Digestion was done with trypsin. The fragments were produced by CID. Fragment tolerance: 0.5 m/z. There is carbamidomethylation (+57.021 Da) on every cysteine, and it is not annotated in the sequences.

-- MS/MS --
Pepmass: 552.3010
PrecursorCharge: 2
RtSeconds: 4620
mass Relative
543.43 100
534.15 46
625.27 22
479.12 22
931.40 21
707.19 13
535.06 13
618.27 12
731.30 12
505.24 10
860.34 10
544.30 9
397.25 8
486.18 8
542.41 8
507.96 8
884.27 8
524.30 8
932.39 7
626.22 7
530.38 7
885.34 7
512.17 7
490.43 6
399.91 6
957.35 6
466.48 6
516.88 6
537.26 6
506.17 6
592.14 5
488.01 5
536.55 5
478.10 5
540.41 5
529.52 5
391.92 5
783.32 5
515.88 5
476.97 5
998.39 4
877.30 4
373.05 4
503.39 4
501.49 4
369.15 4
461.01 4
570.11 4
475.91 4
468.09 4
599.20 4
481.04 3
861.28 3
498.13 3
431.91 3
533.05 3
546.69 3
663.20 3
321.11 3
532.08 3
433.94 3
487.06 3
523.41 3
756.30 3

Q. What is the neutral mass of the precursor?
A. Using (m/z − 1.00728) × 2, the mass is 1102.587 Da.

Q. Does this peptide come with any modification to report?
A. None.

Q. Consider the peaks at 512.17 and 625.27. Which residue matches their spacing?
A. Observed 113.10, residue mass 113.08, matched to leucine or isoleucine (L/I).

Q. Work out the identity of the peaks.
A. y3 (321.11); y5 (479.12); y6 (592.14); y7 (707.19); y9 (877.30); b4 (397.25); b5 (512.17); b6 (625.27); b8 (783.32); b10 (998.39); y9-NH3 (860.34); a4 (369.15); parent-H2O++ (543.43); b6 iso1 (626.22); y9-NH3 iso1 (861.28)

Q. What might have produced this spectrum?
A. IIGIDLGTTNS
Confidence: 0.99
Lower-ranked matches: none

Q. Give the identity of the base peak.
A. m/z 543.43 represents parent-H2O++, namely the whole peptide after loss of water.